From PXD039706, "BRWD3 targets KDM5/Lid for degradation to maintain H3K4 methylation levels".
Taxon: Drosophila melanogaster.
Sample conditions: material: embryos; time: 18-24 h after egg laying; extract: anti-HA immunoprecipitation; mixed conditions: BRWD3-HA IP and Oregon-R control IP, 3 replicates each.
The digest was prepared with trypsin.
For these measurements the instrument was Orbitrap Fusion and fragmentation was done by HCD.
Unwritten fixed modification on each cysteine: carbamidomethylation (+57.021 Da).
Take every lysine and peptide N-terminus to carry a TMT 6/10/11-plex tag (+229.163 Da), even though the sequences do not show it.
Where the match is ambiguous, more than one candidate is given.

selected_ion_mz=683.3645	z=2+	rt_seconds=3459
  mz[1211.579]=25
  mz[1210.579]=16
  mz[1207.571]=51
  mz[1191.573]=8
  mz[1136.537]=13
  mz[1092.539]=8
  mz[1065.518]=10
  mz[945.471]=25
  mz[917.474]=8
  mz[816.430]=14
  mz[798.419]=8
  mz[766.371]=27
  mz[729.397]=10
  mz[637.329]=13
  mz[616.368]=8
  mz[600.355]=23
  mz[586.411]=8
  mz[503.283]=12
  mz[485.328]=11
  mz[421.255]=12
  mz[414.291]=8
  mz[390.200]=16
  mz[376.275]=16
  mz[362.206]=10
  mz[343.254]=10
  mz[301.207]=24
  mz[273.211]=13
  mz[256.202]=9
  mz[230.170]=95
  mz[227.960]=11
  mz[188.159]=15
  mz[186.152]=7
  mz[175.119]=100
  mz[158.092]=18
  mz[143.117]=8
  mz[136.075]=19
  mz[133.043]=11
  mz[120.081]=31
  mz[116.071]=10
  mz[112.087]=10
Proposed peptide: ALADESEFVR
How sure: 99%
Mods: only the fixed ones | Molecular formula: C57[13C]4H97N14[15N]O20 | Calculated monoisotopic mass: 1364.7139 Da | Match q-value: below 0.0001 | Species: Drosophila melanogaster | Precursor neutral mass: 1364.714 Da
Explained peaks:
y1	175.119
intact tag	230.170
F immonium	120.081
y6	766.371
b7	945.471
b1	301.207
b4	600.355
y1-NH3	158.092
b6	816.430
y5	637.329
a1	273.211
y3	421.255
b3	485.328
b5	729.397
y9	1065.518
R-NH3 immonium	112.087
b2	414.291
b6-H2O	798.419
b8	1092.539
a7	917.474